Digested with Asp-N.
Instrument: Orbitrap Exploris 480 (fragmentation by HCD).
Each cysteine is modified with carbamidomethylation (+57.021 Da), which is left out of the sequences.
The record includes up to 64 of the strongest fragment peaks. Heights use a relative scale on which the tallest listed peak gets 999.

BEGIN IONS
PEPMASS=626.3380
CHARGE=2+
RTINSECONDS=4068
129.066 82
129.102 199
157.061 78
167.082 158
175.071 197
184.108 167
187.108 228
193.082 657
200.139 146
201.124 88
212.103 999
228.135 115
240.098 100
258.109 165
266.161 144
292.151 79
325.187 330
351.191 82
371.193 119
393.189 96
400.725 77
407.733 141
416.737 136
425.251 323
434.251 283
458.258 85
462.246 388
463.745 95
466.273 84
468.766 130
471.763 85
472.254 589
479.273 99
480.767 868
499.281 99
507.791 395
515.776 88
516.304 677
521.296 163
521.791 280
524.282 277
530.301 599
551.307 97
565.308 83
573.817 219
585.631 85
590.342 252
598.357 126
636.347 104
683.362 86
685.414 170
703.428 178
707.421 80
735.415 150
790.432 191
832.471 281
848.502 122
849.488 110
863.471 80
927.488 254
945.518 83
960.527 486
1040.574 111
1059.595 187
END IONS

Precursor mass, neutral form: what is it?
The neutral mass is 1250.661 Da, from (m/z − 1.00728) × 2.

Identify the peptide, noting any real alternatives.
PNLHKLEQVSS
Assignment confidence: almost certain, 99%

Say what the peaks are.
y2 +SS at 193.082, y3 +V at 292.151, y7 at 790.432, y8 +H at 927.488, y9 +L at 1040.574, b2 +PN at 212.103, b3 +L at 325.187, b4 +H at 462.246, b5 +K at 590.342, b6 +L at 703.428, b7 +E at 832.471, b7²⁺ at 416.737, b8 +Q at 960.527, b8²⁺ at 480.767, b9 +V at 1059.595, b9²⁺ at 530.301, b10²⁺ +S at 573.817, y2-H2O at 175.071, b6-H2O at 685.414, b7-H2O²⁺ at 407.733, b8-H2O²⁺ at 471.763, b8-NH3²⁺ at 472.254, b9-H2O²⁺ at 521.296, b9-NH3²⁺ at 521.791, b10-NH3²⁺ at 565.308, a2 at 184.108, a4 at 434.251, internal VS at 187.108, internal NL-CO at 200.139, internal NL at 228.135, internal EQ-H2O at 240.098, internal EQ at 258.109, internal HK at 266.161, internal LEQ at 371.193

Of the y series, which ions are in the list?
y2, y3, y7, y8 and y9.

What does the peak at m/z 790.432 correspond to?
The signal at m/z 790.432 is annotated y7: the last 7 residues (KLEQVSS), charge 1+.

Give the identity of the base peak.
m/z 212.103 is identified as b2, representing the first 2 residues (PN), charge 1+.

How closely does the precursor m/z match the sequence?
Error -0.4 ppm vs. calculated m/z 626.3382.